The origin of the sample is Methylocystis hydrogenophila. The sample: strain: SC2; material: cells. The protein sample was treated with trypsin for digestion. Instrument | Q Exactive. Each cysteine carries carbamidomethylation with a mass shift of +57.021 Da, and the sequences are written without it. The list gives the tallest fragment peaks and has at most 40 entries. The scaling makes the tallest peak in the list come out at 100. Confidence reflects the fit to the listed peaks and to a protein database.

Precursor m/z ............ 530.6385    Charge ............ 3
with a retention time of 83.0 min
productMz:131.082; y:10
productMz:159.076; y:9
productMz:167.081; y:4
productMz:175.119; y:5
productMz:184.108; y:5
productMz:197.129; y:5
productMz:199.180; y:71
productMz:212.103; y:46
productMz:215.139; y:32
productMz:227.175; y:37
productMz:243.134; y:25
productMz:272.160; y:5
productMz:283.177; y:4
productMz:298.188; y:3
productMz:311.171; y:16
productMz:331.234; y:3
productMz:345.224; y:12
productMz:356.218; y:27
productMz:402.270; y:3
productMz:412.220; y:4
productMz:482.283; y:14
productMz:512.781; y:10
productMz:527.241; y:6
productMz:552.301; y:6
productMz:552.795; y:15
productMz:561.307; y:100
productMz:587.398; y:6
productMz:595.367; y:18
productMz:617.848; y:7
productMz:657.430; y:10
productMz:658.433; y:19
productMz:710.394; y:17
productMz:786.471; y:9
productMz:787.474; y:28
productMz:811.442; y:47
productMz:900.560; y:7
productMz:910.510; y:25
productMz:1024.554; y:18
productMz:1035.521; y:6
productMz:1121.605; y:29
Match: IIEIPNVTDIHGLR
How sure: 0.99
Could also be: none found
Formula: C71H120N20O21; Theoretical neutral mass: 1588.8937 Da; Explained intensity: 81%; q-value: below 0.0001; From protein: Nitrous-oxide reductase (nosZ, A0A9W6GZE9); Residues whose order the peaks leave open: G12-L13
Ion assignments:
175.119  y1
345.224  y3
482.283  y4
595.367  y5
298.188  y5^2
710.394  y6
811.442  y7
910.510  y8
1024.554  y9
512.781  y9^2
1121.605  y10
561.307  y10^2
617.848  y11^2
227.175  b2
356.218  b3
552.301  y10-H2O^2
552.795  y10-NH3^2
199.180  a2
184.108  int. PN-CO
212.103  int. PN
215.139  int. IE-CO
243.134  int. IE
311.171  int. PNV
412.220  int. PNVT
Probably mixed in: SAIEAAIAALK (2+, m/z 529.32): b2 159.076, b3 272.160, y3 331.234, y4 402.270, y7 657.430, y8 786.471